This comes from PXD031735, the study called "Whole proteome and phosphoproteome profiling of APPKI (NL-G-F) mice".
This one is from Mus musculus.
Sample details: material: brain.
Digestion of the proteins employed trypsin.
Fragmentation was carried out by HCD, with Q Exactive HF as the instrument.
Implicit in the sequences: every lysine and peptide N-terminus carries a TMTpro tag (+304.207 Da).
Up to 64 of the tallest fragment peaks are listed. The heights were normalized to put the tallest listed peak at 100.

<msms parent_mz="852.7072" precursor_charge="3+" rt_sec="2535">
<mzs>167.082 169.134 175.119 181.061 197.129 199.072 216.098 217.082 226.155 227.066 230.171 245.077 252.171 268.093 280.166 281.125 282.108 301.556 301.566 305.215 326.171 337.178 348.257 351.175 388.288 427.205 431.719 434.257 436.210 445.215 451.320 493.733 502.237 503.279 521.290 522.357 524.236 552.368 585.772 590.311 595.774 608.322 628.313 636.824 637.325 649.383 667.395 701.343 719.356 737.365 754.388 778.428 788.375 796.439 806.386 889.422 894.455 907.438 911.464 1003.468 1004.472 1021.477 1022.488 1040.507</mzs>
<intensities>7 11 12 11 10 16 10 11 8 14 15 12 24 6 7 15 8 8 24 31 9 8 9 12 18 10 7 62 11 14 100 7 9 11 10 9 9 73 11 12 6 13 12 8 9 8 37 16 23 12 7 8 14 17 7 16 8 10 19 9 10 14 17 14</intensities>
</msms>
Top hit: ESSES(+79.97)TNT(+79.97)TIEDEDTK with an M+2 precursor, 30% / ESSES(+79.97)TNTT(+79.97)IEDEDTK with an M+2 precursor, 30% / ESSEST(+79.97)NT(+79.97)TIEDEDTK with an M+2 precursor, 15% / ESSEST(+79.97)NTT(+79.97)IEDEDTK with an M+2 precursor, 15%
Protein's organism: Mus musculus
Identified fragments (first sequence): 199.072 = internal SE-H2O, 216.098 = internal TN, 217.082 = internal SE, 227.066 = internal ED-H2O, 245.077 = internal ED, 305.215 = whole tag, 434.257 = b1, 451.320 = y1, 503.279 = b2-H2O, 521.290 = b2, 552.368 = y2, 590.311 = b3-H2O, 608.322 = b3, 649.383 = y3-H2O, 667.395 = y3, 719.356 = b4-H2O, 737.365 = b4, 778.428 = y4-H2O, 796.439 = y4, 806.386 = b5-H3PO4, 907.438 = b6-H3PO4, 911.464 = y5, 1021.477 = b7-H3PO4, 1022.488 = y6-H2O, 1040.507 = y6